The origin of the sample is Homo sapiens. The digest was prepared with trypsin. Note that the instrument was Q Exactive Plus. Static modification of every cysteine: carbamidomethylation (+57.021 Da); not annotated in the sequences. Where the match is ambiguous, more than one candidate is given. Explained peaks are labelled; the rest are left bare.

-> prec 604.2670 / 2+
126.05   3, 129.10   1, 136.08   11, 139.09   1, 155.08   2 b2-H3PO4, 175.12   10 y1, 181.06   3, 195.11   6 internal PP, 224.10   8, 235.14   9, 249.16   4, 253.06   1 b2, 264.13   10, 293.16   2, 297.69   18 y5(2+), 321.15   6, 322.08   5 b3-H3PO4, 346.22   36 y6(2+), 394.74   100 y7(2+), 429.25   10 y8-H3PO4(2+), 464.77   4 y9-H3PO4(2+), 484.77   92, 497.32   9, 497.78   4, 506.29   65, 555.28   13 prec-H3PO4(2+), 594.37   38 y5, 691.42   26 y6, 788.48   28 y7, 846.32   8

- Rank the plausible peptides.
  T[Phospho]AS[Phospho]PPPPPKR 0.99

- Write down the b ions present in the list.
  b2.

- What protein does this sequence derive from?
  Serine/arginine repetitive matrix protein 1 (SRRM1, Q8IYB3), residues 614 to 623.